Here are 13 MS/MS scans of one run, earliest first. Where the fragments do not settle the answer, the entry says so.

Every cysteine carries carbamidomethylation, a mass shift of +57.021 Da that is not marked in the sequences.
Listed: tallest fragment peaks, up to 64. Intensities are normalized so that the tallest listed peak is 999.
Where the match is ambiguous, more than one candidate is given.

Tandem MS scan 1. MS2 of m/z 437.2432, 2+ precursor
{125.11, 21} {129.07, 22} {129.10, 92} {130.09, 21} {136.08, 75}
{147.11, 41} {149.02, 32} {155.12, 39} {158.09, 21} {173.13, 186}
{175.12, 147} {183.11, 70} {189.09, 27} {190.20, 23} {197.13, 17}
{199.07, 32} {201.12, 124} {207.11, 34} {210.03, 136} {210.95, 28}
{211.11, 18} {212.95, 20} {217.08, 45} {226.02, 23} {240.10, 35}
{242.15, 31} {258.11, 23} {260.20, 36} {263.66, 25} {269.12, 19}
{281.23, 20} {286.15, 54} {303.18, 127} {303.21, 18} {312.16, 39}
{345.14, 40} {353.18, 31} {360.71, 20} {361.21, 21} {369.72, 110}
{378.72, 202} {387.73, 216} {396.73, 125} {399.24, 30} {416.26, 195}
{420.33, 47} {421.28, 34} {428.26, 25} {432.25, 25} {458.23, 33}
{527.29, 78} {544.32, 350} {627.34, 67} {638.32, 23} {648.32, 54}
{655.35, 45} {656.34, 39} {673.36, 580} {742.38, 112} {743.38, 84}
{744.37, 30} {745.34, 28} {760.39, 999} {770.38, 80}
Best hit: LSEQLQR (confident, 98%)
PTMs: none | Molecular formula: C36H64N12O13 | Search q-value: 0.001
Fragment assignments: 175.12 = y1, 303.18 = y2, 416.26 = y3, 544.32 = y4, 673.36 = y5, 760.39 = y6, 201.12 = b2, 458.23 = b4, 158.09 = y1-NH3, 286.15 = y2-NH3, 399.24 = y3-NH3, 527.29 = y4-NH3, 655.35 = y5-H2O, 656.34 = y5-NH3, 742.38 = y6-H2O, 183.11 = b2-H2O, 312.16 = b3-H2O, 173.13 = a2, 189.09 = int. SE-CO, 199.07 = int. SE-H2O, 217.08 = int. SE, 240.10 = int. EQ-H2O, 242.15 = int. QL, 258.11 = int. EQ, 345.14 = int. SEQ

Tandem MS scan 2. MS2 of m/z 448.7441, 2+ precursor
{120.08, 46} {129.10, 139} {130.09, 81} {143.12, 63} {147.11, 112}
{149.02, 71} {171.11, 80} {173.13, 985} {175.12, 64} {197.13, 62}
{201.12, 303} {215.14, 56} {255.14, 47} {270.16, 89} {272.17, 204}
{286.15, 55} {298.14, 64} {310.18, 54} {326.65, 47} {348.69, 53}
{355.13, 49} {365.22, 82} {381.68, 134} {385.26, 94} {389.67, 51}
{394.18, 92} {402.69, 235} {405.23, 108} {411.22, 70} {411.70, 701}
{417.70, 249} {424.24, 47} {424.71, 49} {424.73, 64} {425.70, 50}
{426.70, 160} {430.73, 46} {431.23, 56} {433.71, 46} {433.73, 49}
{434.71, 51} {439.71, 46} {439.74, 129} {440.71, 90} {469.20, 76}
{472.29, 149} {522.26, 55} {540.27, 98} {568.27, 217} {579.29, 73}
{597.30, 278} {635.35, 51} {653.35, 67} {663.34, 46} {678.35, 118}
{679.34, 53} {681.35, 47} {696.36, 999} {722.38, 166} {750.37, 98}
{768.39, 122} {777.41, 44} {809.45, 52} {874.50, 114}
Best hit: unassigned

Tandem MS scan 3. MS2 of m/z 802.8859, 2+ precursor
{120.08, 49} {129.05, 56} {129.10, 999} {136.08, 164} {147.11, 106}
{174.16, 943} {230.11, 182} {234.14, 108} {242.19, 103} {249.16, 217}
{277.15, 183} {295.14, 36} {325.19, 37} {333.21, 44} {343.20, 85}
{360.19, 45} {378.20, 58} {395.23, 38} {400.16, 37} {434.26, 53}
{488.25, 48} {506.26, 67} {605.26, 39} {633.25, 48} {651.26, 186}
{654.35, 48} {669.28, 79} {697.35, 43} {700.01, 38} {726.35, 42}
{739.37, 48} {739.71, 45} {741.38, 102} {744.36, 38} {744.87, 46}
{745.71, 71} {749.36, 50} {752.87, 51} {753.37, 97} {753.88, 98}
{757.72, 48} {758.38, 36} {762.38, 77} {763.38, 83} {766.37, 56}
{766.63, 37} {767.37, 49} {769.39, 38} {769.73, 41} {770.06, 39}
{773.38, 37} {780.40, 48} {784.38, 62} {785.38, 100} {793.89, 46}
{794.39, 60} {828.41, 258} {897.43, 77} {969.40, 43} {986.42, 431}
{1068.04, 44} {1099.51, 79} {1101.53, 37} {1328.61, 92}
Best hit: no peptide assigned

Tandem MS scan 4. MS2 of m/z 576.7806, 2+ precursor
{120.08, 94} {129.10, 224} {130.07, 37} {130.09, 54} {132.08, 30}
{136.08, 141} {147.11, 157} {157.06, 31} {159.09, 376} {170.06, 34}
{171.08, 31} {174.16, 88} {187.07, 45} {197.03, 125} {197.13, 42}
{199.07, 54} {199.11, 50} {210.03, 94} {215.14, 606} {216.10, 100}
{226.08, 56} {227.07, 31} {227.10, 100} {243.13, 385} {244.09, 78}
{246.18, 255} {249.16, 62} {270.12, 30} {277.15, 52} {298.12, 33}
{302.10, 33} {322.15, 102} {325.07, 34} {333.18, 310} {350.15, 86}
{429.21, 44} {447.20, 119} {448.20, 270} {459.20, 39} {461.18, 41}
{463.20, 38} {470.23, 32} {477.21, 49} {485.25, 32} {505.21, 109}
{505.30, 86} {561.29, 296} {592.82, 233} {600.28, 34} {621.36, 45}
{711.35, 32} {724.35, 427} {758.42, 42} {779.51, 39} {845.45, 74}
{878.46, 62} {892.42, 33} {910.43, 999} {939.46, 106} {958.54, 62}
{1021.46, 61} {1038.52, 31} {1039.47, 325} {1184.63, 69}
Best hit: IEWYIDGEK (confident, 99%)
PTMs: none | Molecular formula: C54H77N11O17 | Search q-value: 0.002
Fragment assignments: 147.11 = y1, 333.18 = y3, 448.20 = y4, 561.29 = y5, 724.35 = y6, 910.43 = y7, 1039.47 = y8, 243.13 = b2, 429.21 = b3, 129.10 = y1-H2O, 130.09 = y1-NH3, 892.42 = y7-H2O, 447.20 = y7-NH3^2+, 1021.46 = y8-H2O, 215.14 = a2, 187.07 = int. GE, 249.16 = int. YI-CO, 277.15 = int. YI, 302.10 = int. DGE, 322.15 = int. WY-CO, 350.15 = int. WY, 136.08 = Y immonium, 159.09 = W immonium

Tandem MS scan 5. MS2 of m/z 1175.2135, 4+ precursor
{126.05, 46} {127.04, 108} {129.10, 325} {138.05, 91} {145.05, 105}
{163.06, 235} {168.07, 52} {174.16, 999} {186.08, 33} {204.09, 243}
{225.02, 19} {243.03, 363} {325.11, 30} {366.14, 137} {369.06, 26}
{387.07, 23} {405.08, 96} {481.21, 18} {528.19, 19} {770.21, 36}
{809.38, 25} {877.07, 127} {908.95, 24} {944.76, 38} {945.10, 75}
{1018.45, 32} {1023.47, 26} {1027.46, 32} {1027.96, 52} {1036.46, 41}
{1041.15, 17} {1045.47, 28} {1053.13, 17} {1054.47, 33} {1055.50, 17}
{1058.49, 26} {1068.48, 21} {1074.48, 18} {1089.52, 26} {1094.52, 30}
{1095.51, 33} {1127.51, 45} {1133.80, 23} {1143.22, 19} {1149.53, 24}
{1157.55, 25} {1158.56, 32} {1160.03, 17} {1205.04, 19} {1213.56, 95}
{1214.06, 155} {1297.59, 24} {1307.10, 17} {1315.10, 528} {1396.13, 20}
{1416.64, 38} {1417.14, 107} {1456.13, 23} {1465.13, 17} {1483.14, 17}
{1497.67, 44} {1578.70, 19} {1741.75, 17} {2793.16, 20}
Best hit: not identified

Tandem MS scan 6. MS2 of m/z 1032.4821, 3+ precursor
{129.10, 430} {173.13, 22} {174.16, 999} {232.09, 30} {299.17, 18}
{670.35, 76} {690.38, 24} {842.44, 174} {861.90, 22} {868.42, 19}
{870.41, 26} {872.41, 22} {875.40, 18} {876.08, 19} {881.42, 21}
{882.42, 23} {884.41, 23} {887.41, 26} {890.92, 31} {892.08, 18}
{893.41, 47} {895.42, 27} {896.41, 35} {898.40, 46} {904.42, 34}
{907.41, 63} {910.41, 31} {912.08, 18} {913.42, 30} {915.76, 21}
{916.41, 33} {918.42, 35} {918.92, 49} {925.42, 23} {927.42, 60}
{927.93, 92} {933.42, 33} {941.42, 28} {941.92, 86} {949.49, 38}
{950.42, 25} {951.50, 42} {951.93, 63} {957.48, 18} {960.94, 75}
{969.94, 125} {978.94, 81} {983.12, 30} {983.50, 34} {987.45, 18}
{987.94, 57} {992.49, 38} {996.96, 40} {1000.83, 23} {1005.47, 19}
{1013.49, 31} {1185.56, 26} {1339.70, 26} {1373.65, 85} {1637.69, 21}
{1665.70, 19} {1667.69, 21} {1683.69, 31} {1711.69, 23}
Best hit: unidentified

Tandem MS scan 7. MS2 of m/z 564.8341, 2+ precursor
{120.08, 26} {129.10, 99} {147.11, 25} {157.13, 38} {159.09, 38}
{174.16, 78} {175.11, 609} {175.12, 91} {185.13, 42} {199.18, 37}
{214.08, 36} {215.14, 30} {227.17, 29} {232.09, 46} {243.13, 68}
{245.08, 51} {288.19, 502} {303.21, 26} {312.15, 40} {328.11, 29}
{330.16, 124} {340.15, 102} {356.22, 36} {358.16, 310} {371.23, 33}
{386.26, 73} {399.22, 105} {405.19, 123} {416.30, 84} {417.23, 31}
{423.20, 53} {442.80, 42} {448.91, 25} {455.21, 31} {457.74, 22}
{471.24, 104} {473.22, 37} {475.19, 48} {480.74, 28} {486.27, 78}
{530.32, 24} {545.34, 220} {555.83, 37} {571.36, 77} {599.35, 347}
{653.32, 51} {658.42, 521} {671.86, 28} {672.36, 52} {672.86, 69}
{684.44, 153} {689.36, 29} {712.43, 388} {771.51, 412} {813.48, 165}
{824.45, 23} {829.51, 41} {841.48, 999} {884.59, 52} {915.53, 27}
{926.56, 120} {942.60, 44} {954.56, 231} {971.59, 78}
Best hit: LDEILELKR (probable, 95%)
PTMs: none | Molecular formula: C50H89N13O16 | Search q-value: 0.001
Fragment assignments: 175.12 = y1, 303.21 = y2, 416.30 = y3, 545.34 = y4, 658.42 = y5, 771.51 = y6, 386.26 = y6^2+, 358.16 = b3, 471.24 = b4, 340.15 = b3-H2O, 330.16 = a3, 555.83 = precursor-H2O^2+, 356.22 = int. EIL, 371.23 = int. ELK

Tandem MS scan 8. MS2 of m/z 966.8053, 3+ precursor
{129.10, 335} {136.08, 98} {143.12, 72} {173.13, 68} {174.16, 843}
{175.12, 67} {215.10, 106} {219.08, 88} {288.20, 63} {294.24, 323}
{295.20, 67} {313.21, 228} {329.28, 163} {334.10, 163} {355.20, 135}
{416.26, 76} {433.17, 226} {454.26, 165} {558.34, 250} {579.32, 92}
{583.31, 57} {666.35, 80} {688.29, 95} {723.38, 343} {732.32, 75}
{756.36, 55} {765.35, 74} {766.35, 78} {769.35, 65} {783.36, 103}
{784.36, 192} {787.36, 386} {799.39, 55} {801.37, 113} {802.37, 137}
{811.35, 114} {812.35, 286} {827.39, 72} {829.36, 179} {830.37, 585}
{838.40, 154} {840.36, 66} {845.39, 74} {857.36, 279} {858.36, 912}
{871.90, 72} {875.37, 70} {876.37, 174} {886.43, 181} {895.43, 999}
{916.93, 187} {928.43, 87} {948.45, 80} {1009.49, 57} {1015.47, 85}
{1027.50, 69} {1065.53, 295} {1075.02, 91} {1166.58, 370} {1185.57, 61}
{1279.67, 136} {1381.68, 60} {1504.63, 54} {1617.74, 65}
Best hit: no confident match

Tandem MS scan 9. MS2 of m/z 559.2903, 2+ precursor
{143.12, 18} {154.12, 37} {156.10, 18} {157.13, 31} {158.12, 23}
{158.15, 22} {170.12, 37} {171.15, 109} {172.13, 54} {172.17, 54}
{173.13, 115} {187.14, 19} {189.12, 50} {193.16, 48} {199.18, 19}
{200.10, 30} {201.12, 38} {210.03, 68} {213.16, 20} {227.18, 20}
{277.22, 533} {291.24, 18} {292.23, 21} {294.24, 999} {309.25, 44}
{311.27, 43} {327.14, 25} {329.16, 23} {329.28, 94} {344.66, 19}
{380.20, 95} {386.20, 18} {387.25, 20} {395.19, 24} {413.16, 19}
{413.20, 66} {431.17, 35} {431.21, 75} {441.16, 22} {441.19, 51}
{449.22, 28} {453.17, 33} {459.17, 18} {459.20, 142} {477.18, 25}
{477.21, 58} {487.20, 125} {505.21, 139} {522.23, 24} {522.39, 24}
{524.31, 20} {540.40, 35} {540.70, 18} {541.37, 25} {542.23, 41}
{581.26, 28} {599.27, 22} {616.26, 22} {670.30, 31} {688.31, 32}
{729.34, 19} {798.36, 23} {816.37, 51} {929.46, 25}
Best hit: SIDDSVAQIIG (likely, 80%)
Fragment assignments: 189.12 = y2, 201.12 = b2, 431.17 = b4, 688.31 = b7, 816.37 = b8, 929.46 = b9, 413.16 = b4-H2O, 599.27 = b6-H2O, 670.30 = b7-H2O, 798.36 = b8-H2O, 173.13 = a2

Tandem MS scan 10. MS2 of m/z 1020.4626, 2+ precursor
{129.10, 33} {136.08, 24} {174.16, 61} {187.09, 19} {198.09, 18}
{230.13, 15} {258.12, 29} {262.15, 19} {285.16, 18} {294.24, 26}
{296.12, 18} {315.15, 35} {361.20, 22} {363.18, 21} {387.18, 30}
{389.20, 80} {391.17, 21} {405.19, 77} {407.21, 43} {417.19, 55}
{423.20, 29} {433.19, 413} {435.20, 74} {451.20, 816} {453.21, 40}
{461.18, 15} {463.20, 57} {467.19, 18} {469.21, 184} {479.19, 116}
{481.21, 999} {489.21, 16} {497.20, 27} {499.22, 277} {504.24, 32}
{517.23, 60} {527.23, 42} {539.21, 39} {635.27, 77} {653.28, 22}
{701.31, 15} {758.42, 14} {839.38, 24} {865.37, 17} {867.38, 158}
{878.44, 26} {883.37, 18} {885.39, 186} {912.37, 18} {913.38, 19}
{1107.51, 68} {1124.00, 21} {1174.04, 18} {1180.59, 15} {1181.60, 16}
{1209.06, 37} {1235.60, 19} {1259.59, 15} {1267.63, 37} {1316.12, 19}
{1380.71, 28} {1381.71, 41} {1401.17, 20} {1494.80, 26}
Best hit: not identified

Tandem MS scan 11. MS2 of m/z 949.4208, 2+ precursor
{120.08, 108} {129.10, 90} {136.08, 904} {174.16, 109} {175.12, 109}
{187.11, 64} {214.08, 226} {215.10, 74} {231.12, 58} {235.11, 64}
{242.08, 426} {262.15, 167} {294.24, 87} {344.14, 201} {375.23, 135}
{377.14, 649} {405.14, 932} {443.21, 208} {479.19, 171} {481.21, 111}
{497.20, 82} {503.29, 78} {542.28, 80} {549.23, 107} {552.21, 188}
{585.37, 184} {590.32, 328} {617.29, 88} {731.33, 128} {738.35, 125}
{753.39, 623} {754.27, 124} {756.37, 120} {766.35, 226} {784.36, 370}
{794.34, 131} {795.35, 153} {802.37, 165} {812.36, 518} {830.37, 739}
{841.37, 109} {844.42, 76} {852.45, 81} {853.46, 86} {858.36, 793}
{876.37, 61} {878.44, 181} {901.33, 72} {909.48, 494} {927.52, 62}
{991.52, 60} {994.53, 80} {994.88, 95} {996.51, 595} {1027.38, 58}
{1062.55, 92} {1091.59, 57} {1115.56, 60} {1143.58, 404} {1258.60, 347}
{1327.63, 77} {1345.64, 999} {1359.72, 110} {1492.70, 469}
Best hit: unknown

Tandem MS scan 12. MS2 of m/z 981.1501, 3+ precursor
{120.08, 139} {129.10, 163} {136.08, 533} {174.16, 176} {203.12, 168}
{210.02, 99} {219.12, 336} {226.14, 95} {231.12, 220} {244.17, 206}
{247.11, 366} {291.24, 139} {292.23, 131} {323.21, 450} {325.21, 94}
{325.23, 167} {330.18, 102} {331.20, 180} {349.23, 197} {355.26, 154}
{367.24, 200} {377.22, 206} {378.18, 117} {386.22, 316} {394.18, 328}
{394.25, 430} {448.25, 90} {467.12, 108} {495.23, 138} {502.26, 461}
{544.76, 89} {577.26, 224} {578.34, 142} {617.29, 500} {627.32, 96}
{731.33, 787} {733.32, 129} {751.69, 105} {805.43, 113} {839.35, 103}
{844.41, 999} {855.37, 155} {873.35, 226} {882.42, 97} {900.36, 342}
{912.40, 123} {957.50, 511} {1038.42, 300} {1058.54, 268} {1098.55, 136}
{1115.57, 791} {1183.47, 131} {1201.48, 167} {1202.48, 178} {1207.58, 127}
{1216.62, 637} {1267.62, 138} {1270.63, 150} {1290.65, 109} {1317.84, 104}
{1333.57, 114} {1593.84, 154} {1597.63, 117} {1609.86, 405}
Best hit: unidentified

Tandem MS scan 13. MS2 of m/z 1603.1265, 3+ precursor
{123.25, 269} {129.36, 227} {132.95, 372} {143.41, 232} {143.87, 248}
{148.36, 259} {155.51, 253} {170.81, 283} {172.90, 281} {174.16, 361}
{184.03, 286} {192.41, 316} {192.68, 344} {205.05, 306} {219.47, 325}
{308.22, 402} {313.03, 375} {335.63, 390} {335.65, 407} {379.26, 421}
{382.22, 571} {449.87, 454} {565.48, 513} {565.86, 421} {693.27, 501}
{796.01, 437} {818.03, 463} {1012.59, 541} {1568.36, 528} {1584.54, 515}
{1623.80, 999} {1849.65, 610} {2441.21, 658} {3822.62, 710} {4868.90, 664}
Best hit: unassigned

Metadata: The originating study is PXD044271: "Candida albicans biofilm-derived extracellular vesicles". The sample was taken from Candida albicans. Recorded for this sample: strain: SC5314; material: biofilm-derived extracellular vesicles; medium: RPMI 1640 with HEPES; time: 48 h biofilm growth. Enzymatic digestion was performed using trypsin. Data were collected on Q Exactive HF.